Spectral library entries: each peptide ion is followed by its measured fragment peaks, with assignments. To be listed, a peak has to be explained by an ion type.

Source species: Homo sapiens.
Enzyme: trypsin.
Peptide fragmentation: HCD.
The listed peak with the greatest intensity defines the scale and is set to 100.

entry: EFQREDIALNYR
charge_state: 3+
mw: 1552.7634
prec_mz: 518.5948
mz: [101.071,102.055,112.087,120.081,136.076,157.133,158.092,175.119,185.128,228.135,249.123,259.108,299.173,321.155,338.181,387.167,401.178,435.196,452.225,529.235,543.269,565.309,575.301,630.326,630.824,636.345,639.336,672.307,749.428,787.336,805.346,900.419,918.434,971.453]
RelativeIntensity: [12,11,8,42,22,20,12,35,8,6,16,11,5,13,13,12,21,15,51,8,11,70,6,7,8,72,14,5,9,100,34,11,6,6]
assignment: ["imm Q","a1+","imm R-NH3","imm F","imm Y","IA-CO internal","y1-NH3+","y1+","IA internal","LN internal","a2+","b2-H2O+","ALN internal","y2-NH3+","y2+","b3-H2O+","RED internal","y3-NH3+","y3+","QRED internal","b4-H2O+","y4+","y9++","y10-H2O++","y10-NH3++","y5+","y10++","b5-H2O+","y6+","b6-H2O+","b6+","b7-H2O+","b7+","b8-H2O+"]
Reliability: 99%

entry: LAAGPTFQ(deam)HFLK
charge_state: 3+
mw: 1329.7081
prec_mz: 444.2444
mz: [110.072,115.087,120.081,127.087,129.066,129.102,130.086,143.082,147.113,155.082,157.134,171.113,181.097,185.129,199.108,200.104,238.119,256.129,260.197,285.135,407.266,414.178,452.240,461.245,500.766,509.772,515.226,529.280,529.779,538.284,544.325,564.796,573.802,574.303,609.320,609.821,612.276,673.367,759.346,820.437,903.476,921.485,1001.503,1018.533,1075.558]
RelativeIntensity: [6,11,14,17,6,20,20,17,37,14,100,14,7,65,14,5,11,11,17,10,24,15,21,8,10,77,5,12,12,61,31,7,18,19,8,10,6,30,9,61,6,57,6,15,14]
assignment: ["imm H","AA-CO internal","imm F","GP-CO internal","AG internal","y1-H2O+","y1-NH3+","AA internal","y1+","GP internal","a2+","PT-CO internal","PT-H2O internal","b2+","PT internal","AAG internal","GPT-H2O internal","GPT internal","y2+","HF internal","y3+","FQ(deam)H internal","y7-H2O++","y7++","y8-H2O++","y8++","TFQ(deam)H internal","y9-H2O++","y9-H2O++ 13C","y9++","y4+","y10-H2O++","y10++","y10++ 13C","y11++","y11++ 13C","PTFQ(deam)H internal","y5+","PTFQ(deam)HF internal","y6+","y7-H2O+","y7+","y8-NH3+","y8+","y9+"]
Reliability: 99%